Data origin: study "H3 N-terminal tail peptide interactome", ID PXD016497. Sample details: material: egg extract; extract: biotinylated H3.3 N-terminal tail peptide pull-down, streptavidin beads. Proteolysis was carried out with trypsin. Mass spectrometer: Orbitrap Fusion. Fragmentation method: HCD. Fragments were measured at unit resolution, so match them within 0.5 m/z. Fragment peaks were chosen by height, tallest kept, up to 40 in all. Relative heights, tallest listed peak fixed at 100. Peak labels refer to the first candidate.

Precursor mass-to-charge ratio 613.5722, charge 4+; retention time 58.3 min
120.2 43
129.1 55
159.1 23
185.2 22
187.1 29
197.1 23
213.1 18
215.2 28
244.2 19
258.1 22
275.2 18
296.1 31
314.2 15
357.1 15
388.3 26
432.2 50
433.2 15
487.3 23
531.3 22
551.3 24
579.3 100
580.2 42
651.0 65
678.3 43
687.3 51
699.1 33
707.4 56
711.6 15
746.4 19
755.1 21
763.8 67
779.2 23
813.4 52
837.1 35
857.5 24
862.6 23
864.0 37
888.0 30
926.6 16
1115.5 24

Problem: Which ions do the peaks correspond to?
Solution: 275.2 y2 +QK, 388.3 y3 +I, 487.3 y4 +V, 244.2 y4++, 699.1 y12++, 763.8 y13++ +E, 837.1 y14++ +F, 432.2 b4, 579.3 b5 +F, 678.3 b6 +V, 711.6 b12++, 862.6 b15++ +SVD, 258.1 y2-NH3, 197.1 b2-NH3, 746.4 b13-H2O++, 129.1 a1, 551.3 a5, 755.1 b13++ or y13-NH3++, 926.6 b16++ or b8, 120.2 Imm-F, 433.2 b4 isotope, 580.2 b5 isotope

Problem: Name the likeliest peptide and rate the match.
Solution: RGFAFVTFEDHDSVDKIVIQK [secure, 99%]

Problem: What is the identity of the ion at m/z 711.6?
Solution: At m/z 711.6: b12++, corresponding to the first 12 residues (RGFAFVTFEDHD), charge 2+.

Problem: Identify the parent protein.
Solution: Heterogeneous nuclear ribonucleoproteins A1 homolog (hnrnpa1, P17130), residues 146 to 166; number of other genes with the same peptide: 4.

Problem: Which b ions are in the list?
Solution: b4, b5, b6, b12 and b15.